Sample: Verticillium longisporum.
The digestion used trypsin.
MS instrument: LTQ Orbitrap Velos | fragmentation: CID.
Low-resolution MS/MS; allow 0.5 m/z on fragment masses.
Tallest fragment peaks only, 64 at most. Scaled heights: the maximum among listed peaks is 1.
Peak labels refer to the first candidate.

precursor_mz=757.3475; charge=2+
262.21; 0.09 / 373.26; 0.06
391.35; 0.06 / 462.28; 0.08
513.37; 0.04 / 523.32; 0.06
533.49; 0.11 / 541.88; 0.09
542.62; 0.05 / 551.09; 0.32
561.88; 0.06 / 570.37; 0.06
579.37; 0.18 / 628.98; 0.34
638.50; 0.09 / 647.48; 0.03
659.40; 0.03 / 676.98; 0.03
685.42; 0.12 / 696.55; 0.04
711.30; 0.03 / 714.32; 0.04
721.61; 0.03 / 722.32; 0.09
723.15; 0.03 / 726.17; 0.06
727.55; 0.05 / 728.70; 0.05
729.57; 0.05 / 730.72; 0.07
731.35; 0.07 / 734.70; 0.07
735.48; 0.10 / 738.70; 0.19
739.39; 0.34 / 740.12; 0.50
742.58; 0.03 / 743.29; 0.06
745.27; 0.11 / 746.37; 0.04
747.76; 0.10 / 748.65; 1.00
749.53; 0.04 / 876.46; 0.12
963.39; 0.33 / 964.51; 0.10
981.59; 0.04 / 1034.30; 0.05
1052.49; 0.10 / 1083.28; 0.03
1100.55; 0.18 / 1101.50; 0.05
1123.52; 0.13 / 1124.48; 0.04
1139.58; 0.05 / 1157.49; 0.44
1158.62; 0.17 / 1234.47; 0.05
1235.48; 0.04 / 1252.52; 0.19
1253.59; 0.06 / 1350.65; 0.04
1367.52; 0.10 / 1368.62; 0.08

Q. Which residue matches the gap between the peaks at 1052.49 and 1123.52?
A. For a gap of 71.03, the match is alanine (A), with residue mass 71.04.

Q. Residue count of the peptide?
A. 15 residues in total.

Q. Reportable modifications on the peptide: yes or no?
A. Nope.

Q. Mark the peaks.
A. 262.21: y2+ | 373.26: y3-H2O+ | 391.35: y3+ | 462.28: y4+ | 523.32: a6+ | 533.49: y5+ or b6-H2O+ | 541.88: y10-H2O++ | 551.09: y10++ or b6+ | 579.37: y11++ | 628.98: y12++ | 638.50: b7+ | 647.48: y6+ | 685.42: y13++ | 735.48: b8-H2O+ | 743.29: y7-H2O+ | 748.65: precursor-H2O++ | 876.46: y8+ | 963.39: y9+ | 981.59: b10+ | 1052.49: b11+ | 1100.55: y10+ | 1101.50: y10+ 13C | 1123.52: b12+ | 1124.48: b12+ 13C | 1139.58: y11-H2O+ | 1157.49: y11+ | 1158.62: y11+ 13C | 1234.47: b13-H2O+ | 1252.52: b13+ | 1253.59: b13+ 13C | 1350.65: b14-NH3+ | 1367.52: b14+ | 1368.62: b14+ 13C

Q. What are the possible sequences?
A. GSLVGHSDNNAAEDK
Chance of being right: 99%
Next best: none found

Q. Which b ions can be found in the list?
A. b7, b10, b11, b12, b13 and b14.

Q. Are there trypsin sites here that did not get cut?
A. No.

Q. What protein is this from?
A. pectate lyase (BN1708_008079, A0A0G4N0Z1), residues 187 to 201; it is shared, with other genes numbering 1.

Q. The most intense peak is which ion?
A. m/z 748.65 is labelled precursor-H2O++, which refers to the whole peptide after loss of water.